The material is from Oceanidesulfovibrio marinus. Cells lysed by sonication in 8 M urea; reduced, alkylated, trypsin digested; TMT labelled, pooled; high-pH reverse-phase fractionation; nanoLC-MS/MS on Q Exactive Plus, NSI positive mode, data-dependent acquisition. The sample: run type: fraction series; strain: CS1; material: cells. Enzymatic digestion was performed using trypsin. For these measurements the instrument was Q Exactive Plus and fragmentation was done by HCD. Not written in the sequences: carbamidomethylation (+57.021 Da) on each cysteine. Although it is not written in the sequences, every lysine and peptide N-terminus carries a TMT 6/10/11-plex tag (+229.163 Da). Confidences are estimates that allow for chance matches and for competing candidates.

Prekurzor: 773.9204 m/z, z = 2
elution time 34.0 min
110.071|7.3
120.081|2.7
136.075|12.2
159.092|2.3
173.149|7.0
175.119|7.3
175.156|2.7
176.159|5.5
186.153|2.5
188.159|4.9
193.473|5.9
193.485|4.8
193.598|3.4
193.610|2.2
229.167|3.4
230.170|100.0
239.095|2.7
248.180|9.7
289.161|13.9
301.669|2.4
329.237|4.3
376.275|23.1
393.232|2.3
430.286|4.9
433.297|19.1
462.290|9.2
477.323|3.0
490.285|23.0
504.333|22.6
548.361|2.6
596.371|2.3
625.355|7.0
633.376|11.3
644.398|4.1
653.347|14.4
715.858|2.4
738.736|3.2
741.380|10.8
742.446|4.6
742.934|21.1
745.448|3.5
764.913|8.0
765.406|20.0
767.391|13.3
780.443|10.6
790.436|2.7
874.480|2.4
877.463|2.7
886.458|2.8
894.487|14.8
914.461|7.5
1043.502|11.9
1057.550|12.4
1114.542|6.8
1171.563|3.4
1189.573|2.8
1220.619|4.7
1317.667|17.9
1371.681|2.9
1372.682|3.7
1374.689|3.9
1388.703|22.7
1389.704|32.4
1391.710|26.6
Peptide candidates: {"PYYNFEAGK": "99%"}
Molecular formula: C68[13C]8H109N13[15N]2O19; Calculated monoisotopic mass: 1545.8233 Da; Precursor error: +1.9 ppm; Taxon: Oceanidesulfovibrio marinus; Measured neutral mass: 1545.826 Da; Residues the ladder does not order: none
Peak identities:
110.071|7.3 [unknown]
120.081|2.7 [immonium F]
136.075|12.2 [immonium Y]
159.092|2.3 [unknown]
173.149|7.0 [unknown]
175.119|7.3 [unknown]
175.156|2.7 [unknown]
176.159|5.5 [unknown]
186.153|2.5 [unknown]
188.159|4.9 [unknown]
193.473|5.9 [unknown]
193.485|4.8 [unknown]
193.598|3.4 [unknown]
193.610|2.2 [unknown]
229.167|3.4 [unknown]
230.170|100.0 [cleaved tag]
239.095|2.7 [unknown]
248.180|9.7 [unknown]
289.161|13.9 [unknown]
301.669|2.4 [unknown]
329.237|4.3 [unknown]
376.275|23.1 [y1+]
393.232|2.3 [unknown]
430.286|4.9 [unknown]
433.297|19.1 [y2+]
462.290|9.2 [a2+]
477.323|3.0 [unknown]
490.285|23.0 [b2+]
504.333|22.6 [y3+]
548.361|2.6 [unknown]
596.371|2.3 [unknown]
625.355|7.0 [a3+]
633.376|11.3 [y4+]
644.398|4.1 [unknown]
653.347|14.4 [b3+]
715.858|2.4 [unknown]
738.736|3.2 [unknown]
741.380|10.8 [unknown]
742.446|4.6 [unknown]
742.934|21.1 [unknown]
745.448|3.5 [unknown]
764.913|8.0 [parent-H2O++]
765.406|20.0 [parent-NH3++]
767.391|13.3 [b4+]
780.443|10.6 [y5+]
790.436|2.7 [unknown]
874.480|2.4 [unknown]
877.463|2.7 [y6-NH3+]
886.458|2.8 [unknown]
894.487|14.8 [y6+]
914.461|7.5 [b5+]
1043.502|11.9 [b6+]
1057.550|12.4 [y7+]
1114.542|6.8 [b7+]
1171.563|3.4 [b8+]
1189.573|2.8 [unknown]
1220.619|4.7 [y8+]
1317.667|17.9 [unknown]
1371.681|2.9 [unknown]
1372.682|3.7 [unknown]
1374.689|3.9 [unknown]
1388.703|22.7 [unknown]
1389.704|32.4 [unknown]
1391.710|26.6 [unknown]